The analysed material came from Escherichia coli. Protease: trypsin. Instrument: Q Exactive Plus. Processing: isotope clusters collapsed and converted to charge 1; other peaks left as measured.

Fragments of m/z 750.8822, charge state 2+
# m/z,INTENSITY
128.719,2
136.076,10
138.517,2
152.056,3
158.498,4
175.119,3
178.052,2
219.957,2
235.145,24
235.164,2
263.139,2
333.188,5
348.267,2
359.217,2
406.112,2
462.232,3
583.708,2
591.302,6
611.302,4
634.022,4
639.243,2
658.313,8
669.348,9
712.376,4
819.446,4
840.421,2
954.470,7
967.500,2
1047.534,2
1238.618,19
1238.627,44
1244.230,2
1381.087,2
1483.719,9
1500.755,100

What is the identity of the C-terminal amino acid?
That is arginine (R).

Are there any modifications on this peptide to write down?
No, there is none to report.

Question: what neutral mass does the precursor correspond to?
A neutral mass of 1499.750 Da follows from (m/z − 1.00728) × 2.

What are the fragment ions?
[(175.119, "y1 +R"), (333.188, "y3 +SA"), (462.232, "y4 +E"), (712.376, "y6 +HI"), (840.421, "y7 +Q"), (954.470, "y8 +N"), (591.302, "y11^2+ +GGL"), (1238.627, "y12 +G"), (669.348, "y13^2+ +V"), (263.139, "b2 +YV"), (611.302, "y12-NH3^2+"), (235.145, "a2"), (1500.755, "prec"), (136.076, "imm(Y)")]

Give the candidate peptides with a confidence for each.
{"YVGGGLNQHIESAR": "99%"}